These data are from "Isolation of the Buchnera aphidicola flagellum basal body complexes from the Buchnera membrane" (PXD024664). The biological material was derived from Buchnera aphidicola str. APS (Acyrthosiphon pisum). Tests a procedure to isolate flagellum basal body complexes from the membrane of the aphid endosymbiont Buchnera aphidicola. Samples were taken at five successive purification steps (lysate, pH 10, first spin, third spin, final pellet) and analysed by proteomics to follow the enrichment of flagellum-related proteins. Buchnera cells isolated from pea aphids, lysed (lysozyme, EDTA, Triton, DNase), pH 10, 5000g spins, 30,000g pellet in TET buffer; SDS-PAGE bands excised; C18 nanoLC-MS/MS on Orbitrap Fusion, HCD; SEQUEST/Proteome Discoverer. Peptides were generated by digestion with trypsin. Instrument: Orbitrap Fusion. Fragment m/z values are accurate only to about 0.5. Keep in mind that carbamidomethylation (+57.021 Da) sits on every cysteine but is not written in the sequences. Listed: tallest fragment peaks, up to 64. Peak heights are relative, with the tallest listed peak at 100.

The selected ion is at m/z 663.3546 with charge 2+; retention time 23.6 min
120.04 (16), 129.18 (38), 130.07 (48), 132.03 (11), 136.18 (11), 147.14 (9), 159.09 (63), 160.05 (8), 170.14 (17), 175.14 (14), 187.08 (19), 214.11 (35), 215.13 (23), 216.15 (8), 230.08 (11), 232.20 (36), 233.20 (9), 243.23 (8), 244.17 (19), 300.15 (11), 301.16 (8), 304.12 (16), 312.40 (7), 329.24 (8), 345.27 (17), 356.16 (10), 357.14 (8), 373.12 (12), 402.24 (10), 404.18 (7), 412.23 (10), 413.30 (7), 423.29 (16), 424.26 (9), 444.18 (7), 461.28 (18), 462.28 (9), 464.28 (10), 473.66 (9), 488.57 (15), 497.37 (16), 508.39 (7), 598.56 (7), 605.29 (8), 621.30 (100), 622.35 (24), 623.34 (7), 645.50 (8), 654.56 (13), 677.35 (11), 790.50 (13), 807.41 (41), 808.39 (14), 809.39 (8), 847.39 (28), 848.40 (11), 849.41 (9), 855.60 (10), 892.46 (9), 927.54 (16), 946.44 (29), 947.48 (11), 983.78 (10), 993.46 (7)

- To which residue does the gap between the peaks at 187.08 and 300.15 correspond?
  The observed gap, 113.07, agrees with the residue mass of leucine or isoleucine (L/I), 113.08.

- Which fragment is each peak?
  147.14: y1+, 677.35: y6+, 790.50: y7+, 927.54: y8+, 464.28: y8++, 187.08: b2+, 300.15: b3+, 129.18: y1-H2O+, 130.07: y1-NH3+, 244.17: y2-H2O+, 444.18: y4-H2O+, 847.39: b8-NH3+, 159.09: a2+, 508.39: a5+, 654.56: precursor-H2O++, 848.40: b8-NH3+ M+1

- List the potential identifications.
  {"EGLVHISQISDK": "firm"}

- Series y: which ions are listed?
  y1, y6, y7 and y8.

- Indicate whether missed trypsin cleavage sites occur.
  None present.

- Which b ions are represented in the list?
  b2 and b3.